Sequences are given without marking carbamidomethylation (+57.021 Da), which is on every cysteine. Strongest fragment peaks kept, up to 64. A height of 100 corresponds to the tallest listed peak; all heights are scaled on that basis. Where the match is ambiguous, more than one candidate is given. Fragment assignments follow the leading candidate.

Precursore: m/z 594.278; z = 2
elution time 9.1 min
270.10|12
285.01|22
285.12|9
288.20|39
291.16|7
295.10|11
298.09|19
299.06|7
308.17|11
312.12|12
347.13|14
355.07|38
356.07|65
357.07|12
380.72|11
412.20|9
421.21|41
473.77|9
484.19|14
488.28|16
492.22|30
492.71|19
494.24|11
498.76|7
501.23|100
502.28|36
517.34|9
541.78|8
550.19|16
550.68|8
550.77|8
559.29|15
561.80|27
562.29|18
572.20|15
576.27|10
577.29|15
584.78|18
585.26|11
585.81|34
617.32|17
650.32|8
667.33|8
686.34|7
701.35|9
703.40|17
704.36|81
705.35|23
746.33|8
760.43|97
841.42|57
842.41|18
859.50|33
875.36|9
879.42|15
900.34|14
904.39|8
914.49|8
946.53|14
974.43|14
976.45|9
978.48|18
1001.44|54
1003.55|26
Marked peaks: y2+ = 288.20, y4+ = 488.28, y5+ = 617.32, y6+ = 704.36, y7+ = 841.42, y7++ = 421.21, y8+ = 1001.44, y8++ = 501.23, y9++ = 550.77, b3+ = 347.13, b4+ = 484.19, b8+ = 900.34, y6-H2O+ = 686.34, y8-H2O++ = 492.22, y8-NH3++ = 492.71, precursor-H2O++ = 585.26
Match: SVCHSEAELR (99%)
Mods: only the fixed ones
Molecular formula: C47H78N16O18S
Monoisotopic mass: 1186.5401 Da
Backbone bonds with an ion: 7 of 9
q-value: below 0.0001

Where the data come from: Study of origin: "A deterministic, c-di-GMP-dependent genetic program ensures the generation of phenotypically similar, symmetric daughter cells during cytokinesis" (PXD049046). Source species: Myxococcus xanthus. Sample details: material: cells; treatment: biotin 100 µM and cephalexin 35 µg/ml; time: 4 h; medium: 1% CTT liquid medium; extract: streptavidin enrichment of biotinylated proteins, on-bead tryptic digest. Cleaved with trypsin. Tandem mass spectra were obtained on Orbitrap Exploris 480 by means of HCD fragmentation.